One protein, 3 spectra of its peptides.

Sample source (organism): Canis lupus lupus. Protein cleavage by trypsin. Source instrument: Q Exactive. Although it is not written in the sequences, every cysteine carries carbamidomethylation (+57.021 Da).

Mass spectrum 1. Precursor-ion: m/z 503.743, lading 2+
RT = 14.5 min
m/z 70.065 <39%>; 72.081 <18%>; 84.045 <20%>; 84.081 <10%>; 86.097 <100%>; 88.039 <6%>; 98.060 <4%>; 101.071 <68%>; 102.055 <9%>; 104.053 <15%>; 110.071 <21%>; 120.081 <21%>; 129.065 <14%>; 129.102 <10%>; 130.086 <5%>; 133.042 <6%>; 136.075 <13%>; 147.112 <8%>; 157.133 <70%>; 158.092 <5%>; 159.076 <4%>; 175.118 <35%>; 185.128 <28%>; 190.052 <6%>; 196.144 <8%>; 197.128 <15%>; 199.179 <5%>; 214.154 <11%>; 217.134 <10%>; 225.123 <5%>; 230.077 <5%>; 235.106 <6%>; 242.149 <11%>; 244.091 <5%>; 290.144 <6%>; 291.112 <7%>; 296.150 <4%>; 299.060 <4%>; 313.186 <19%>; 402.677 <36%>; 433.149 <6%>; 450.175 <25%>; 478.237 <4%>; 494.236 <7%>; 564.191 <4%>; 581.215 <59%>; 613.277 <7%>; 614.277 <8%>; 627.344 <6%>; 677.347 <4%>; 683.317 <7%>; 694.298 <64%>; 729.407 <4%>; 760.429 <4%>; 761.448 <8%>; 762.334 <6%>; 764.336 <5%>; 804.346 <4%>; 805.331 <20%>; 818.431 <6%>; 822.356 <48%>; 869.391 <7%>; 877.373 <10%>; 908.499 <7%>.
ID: ALQIMCDR (near certain, 99%)
Marked peaks: 84.045 imm(Q-NH3), 86.097 imm(L/I), 88.039 imm(D), 101.071 imm(Q), 104.053 imm(M), 133.042 imm(C(cam)), 157.133 a2, 158.092 y1-NH3, 175.118 y1, 185.128 b2, 214.154 LQ-CO internal, 242.149 LQ internal, 290.144 y2, 291.112 y4^2, 313.186 b3, 402.677 y6-H2O^2, 433.149 y3-NH3, 450.175 y3, 564.191 y4-NH3, 581.215 y4, 694.298 y5, 804.346 y6-H2O, 805.331 y6-NH3, 822.356 y6

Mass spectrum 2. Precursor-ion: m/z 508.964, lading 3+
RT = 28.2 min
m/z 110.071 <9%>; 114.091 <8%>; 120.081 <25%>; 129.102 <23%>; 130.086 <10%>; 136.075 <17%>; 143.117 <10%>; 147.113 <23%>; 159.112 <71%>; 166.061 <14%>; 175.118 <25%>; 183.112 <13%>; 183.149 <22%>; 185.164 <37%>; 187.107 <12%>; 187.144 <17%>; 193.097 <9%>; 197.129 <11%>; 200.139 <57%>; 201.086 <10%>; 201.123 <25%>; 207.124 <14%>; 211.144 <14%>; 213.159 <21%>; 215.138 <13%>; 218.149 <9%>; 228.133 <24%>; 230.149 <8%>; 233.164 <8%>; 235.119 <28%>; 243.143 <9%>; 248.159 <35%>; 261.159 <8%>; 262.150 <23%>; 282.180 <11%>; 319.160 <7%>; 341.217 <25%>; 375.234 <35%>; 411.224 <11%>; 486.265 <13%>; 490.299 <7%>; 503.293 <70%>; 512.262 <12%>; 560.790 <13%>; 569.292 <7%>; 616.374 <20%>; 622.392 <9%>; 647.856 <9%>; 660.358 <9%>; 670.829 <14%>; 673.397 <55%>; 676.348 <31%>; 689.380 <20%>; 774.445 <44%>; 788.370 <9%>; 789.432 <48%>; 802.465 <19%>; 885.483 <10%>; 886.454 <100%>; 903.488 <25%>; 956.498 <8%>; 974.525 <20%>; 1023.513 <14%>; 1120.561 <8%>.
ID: IVQPLAETGLQLSR (near certain, 99%)
Marked peaks: 175.118 y1, 183.112 LS-H2O internal, 183.149 PL-CO internal, 185.164 a2, 200.139 VQ-CO internal, 201.086 AE internal, 201.123 LS internal, 211.144 PL internal, 213.159 b2, 228.133 VQ internal, 243.143 y4-H2O^2, 262.150 y2, 282.180 PLA internal, 341.217 b3, 375.234 y3, 411.224 PLAE internal, 486.265 y4-NH3, 503.293 y4, 569.292 PLAETG internal, 616.374 y5, 622.392 b6, 647.856 y12-H2O^2, 673.397 y6, 774.445 y7, 885.483 y8-H2O, 886.454 y8-NH3, 903.488 y8, 974.525 y9

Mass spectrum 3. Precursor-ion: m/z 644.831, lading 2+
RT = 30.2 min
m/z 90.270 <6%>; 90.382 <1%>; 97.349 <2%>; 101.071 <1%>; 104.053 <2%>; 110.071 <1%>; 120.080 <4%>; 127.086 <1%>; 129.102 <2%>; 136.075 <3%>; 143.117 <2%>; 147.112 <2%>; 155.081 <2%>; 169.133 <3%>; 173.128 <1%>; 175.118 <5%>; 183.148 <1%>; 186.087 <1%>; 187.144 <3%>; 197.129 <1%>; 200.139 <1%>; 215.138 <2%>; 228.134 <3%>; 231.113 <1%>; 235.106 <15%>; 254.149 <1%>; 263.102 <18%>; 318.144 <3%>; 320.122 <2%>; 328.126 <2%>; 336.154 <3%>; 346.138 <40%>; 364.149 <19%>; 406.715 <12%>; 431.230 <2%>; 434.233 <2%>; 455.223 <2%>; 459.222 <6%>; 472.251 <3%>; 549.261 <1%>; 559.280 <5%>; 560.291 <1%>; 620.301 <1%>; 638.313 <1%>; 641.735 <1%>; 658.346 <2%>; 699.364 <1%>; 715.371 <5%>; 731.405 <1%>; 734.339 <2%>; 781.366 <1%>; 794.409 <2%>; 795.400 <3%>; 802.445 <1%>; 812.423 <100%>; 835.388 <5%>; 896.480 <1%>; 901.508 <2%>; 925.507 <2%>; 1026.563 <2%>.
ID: DFTIPGVSPAER (near certain, 99%)
Marked peaks: 120.080 imm(F), 127.086 PG-CO internal, 155.081 PG internal, 175.118 y1, 187.144 TI-CO internal, 197.129 TI-H2O internal, 215.138 TI internal, 235.106 a2, 254.149 PGV internal, 263.102 b2, 336.154 a3, 346.138 b3-H2O, 364.149 b3, 406.715 y8^2, 455.223 y4-NH3, 459.222 b4-H2O, 472.251 y4, 559.280 y5, 658.346 y6, 715.371 y7, 794.409 y8-H2O, 795.400 y8-NH3, 812.423 y8, 925.507 y9, 1026.563 y10

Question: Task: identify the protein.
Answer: Acyl-CoA dehydrogenase family member 11 (ACAD11, A0A8C0MKN4).

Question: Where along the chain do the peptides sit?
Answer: DFTIPGVSPAER (131-142), IVQPLAETGLQLSR (344-357), ALQIMCDR (647-654).

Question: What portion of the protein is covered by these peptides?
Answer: Sequence coverage is 4% (34 of 781 residues).